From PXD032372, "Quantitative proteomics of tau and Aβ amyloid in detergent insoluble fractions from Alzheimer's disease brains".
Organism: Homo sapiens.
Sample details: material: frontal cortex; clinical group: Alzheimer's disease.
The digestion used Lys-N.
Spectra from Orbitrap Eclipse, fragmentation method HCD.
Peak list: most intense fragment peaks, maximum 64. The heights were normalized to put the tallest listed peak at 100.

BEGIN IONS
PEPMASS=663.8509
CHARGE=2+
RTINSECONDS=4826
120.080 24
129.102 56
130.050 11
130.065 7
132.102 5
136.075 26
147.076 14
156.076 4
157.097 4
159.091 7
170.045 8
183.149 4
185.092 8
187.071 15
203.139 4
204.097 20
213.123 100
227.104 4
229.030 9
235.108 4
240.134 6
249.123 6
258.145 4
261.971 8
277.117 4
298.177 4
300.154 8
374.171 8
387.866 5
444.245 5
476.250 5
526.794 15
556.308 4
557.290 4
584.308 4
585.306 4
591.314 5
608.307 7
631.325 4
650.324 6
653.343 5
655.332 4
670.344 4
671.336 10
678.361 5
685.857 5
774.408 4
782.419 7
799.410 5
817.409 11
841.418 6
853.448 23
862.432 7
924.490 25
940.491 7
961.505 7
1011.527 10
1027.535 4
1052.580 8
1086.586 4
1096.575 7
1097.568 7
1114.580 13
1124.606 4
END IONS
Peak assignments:
213.123 → y_2
300.154 → y_3
258.145 → b_2
444.245 → b_4
670.344 → b_6
817.409 → b_7
1027.535 → b_9
1114.580 → b_10
240.134 → b_2-18
799.410 → b_7-18
1096.575 → b_10-18
1097.568 → b_10-17
1086.586 → a_10
655.332 → prec-17^2
298.177 → internal-PLS
374.171 → internal-PEF
584.308 → internal-PEFPL
671.336 → internal-PEFPLS
120.080 → Imm-F
Peptide: KESVPEFPLSPP, near certain, 99%
Mods: none
Share of listed intensity explained: 36%
Cleavages seen: 6 of 11
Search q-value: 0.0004
Protein's organism: Homo sapiens
Order taken from the database: K1-E2, S3-V4, P5-E6, P8-L9